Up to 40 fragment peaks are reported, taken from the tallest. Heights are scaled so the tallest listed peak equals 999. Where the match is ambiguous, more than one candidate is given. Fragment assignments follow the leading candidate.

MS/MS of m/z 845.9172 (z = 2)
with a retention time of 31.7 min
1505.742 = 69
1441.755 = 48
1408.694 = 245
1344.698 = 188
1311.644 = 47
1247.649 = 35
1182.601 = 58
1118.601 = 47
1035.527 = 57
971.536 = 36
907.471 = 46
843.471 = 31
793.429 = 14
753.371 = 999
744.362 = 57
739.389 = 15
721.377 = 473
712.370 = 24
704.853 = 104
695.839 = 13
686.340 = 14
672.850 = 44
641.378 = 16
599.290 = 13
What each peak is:
y11-CH4SO²⁺	672.85
y11-H2O²⁺	695.84
y11²⁺	704.85
y12-CH4SO²⁺	721.38
y12-H2O²⁺	744.36
y12²⁺	753.37
y6	793.43
y7-CH4SO	843.47
y7	907.47
y8-CH4SO	971.54
y8	1035.53
y9-CH4SO	1118.60
y9	1182.60
y10-CH4SO	1247.65
y10	1311.64
y11-CH4SO	1344.70
y11	1408.69
y12-CH4SO	1441.76
y12	1505.74
Possible peptides:
1. NAPPEFQNTK[Formyl]LM[Oxidation]TR (confidence 0.50)
2. NAPPEFQNT[Formyl]KLM[Oxidation]TR (confidence 0.20)
3. NAPPEFQNTKLM[Oxidation]T[Formyl]R (confidence 0.20)
Same sequence; the site is what is uncertain.
Protein match: Oxygen-evolving enhancer protein 1-1, chloroplastic (PSBO1, P23321)

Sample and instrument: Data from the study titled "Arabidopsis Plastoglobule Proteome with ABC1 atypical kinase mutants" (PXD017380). Species of origin: Arabidopsis thaliana. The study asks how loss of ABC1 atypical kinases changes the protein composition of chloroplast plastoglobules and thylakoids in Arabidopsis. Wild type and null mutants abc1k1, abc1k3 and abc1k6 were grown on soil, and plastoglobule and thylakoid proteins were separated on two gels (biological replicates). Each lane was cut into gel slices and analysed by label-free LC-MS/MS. Experimental condition: strain: Col-0; time: 2.5 weeks growth; medium: soil, 16 hour photoperiod. The protease used was trypsin. Spectra from Q Exactive.